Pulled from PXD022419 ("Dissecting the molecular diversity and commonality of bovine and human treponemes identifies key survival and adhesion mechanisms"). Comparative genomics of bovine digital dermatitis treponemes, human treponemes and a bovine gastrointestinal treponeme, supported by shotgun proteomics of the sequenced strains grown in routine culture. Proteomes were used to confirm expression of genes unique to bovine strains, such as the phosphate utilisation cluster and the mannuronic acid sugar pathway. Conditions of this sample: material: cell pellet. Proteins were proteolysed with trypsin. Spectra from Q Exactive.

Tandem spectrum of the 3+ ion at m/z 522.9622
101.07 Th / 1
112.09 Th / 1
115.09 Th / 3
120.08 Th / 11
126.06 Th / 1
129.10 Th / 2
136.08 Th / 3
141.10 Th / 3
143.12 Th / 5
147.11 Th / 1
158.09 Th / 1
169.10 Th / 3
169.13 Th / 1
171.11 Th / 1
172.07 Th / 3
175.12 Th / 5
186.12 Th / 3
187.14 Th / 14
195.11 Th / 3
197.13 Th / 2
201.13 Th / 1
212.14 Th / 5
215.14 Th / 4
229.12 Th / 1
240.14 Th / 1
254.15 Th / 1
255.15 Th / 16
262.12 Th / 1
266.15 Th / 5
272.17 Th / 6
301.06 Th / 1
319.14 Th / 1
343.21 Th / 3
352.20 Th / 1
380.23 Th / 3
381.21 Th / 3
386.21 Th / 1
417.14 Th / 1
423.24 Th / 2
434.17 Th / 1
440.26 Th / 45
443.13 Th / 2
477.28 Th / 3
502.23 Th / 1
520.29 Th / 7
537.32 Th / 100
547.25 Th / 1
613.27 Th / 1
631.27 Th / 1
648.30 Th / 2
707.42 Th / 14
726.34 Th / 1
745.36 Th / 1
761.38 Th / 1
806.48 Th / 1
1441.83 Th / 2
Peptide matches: {"TLGNFDLVGIPPAPR": 0.99}
PTMs: none | Precursor mass error: +5.2 ppm | Backbone bonds with an ion: 10 of 14 | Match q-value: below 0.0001 | Observed mass: 1565.865 Da | Order not fixed by the main ion series: T1-L2, G3-N4, F5-D6, G9-I10
Assignments:
101.07 Th / 1 [unknown]
112.09 Th / 1 [Imm-R-NH3]
115.09 Th / 3 [unknown]
120.08 Th / 11 [Imm-F]
126.06 Th / 1 [unknown]
129.10 Th / 2 [unknown]
136.08 Th / 3 [unknown]
141.10 Th / 3 [internal PA-CO]
143.12 Th / 5 [internal LG-CO]
147.11 Th / 1 [unknown]
158.09 Th / 1 [y1-NH3]
169.10 Th / 3 [internal PA]
169.13 Th / 1 [unknown]
171.11 Th / 1 [internal LG]
172.07 Th / 3 [internal GN]
175.12 Th / 5 [y1]
186.12 Th / 3 [unknown]
187.14 Th / 14 [a2]
195.11 Th / 3 [internal PP]
197.13 Th / 2 [b2-H2O]
201.13 Th / 1 [internal DL-CO]
212.14 Th / 5 [unknown]
215.14 Th / 4 [b2]
229.12 Th / 1 [internal DL]
240.14 Th / 1 [unknown]
254.15 Th / 1 [b3-H2O]
255.15 Th / 16 [y2-NH3]
262.12 Th / 1 [internal NF]
266.15 Th / 5 [internal PPA]
272.17 Th / 6 [y2]
301.06 Th / 1 [unknown]
319.14 Th / 1 [internal GNF]
343.21 Th / 3 [y3]
352.20 Th / 1 [unknown]
380.23 Th / 3 [unknown]
381.21 Th / 3 [unknown]
386.21 Th / 1 [b4]
417.14 Th / 1 [unknown]
423.24 Th / 2 [y4-NH3]
434.17 Th / 1 [internal GNFD]
440.26 Th / 45 [y4]
443.13 Th / 2 [unknown]
477.28 Th / 3 [unknown]
502.23 Th / 1 [unknown]
520.29 Th / 7 [y5-NH3]
537.32 Th / 100 [y5]
547.25 Th / 1 [unknown]
613.27 Th / 1 [unknown]
631.27 Th / 1 [b6-NH3]
648.30 Th / 2 [b6]
707.42 Th / 14 [y7]
726.34 Th / 1 [unknown]
745.36 Th / 1 [unknown]
761.38 Th / 1 [b7]
806.48 Th / 1 [unknown]
1441.83 Th / 2 [unknown]